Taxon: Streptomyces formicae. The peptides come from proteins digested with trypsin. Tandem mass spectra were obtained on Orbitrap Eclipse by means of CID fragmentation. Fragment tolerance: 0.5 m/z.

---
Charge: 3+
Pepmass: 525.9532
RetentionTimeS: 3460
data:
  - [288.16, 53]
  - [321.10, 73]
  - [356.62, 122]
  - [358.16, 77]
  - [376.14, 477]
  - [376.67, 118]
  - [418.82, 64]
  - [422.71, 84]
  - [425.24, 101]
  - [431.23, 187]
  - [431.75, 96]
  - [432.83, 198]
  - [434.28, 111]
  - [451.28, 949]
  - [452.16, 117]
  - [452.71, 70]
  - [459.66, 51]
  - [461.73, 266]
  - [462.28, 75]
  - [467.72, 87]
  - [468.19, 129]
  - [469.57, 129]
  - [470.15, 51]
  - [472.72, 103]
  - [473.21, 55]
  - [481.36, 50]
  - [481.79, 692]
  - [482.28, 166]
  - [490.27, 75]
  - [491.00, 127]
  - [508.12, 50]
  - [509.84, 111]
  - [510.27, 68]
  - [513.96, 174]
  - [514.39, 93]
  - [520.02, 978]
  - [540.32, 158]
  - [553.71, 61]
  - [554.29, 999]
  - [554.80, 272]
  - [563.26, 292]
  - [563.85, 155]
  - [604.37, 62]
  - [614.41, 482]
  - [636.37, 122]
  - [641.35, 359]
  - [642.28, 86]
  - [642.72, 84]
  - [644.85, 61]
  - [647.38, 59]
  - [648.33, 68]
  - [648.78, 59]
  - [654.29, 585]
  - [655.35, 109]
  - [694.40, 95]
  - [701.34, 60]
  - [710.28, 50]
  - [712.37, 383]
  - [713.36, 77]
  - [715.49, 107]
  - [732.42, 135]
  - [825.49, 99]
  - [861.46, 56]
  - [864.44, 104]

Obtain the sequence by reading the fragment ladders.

Since the precursor at m/z 525.9532 has charge 3+, its neutral mass is 1574.838 Da.

y ions read from the C-terminal end; the starting point is water plus a proton (19.018):
y2 288.16: +269.14 = maybe L/I + R; order not shown
y3 425.24: +137.08 = H
y4 540.32: +115.08 = D
y5 641.35: +101.03 = T
y6 712.37: +71.02 = A
y7 825.49: +113.12 = L/I
The gap from the last y ion to the whole peptide (MH+) is 750.36, which corresponds to a stretch that the mass alone does not identify

b ions in order from the N-terminus, measured from a proton (1.007):
b1 434.28: +433.27 = E with the terminal +304.21
b3 654.29: +220.01 = maybe G + Y; order not shown
b5 864.44: +210.15 = maybe L/I + P; order not shown

Given the precursor mass, the b ion at 654.29 and the y ion at 825.49 break bonds that are 97.07 apart: P

So far the sequence reads (tmtpro)-E[220.01]PLATDH[269.14], with masses in place of the unread parts. I and L are not distinguished.

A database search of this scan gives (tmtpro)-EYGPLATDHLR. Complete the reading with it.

220.01 = YG (calculated 220.085)
269.14 = LR (calculated 269.185)
The peptide's calculated mass is 1574.838 Da.

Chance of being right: 0.99
Explained peaks:
  288.16 y2
  425.24 y3
  540.32 y4
  641.35 y5
  712.37 y6
  356.62 y6(2+)
  825.49 y7
  461.73 y8(2+)
  490.27 y9(2+)
  434.28 b1
  654.29 b3
  864.44 b5
  432.83 b5(2+)
  468.19 b6(2+)
  644.85 b9(2+)
  701.34 b10(2+)
  520.02 p-H2O(3+)
  642.28 y5 iso1
  655.35 b3 iso1
  713.36 y6 iso1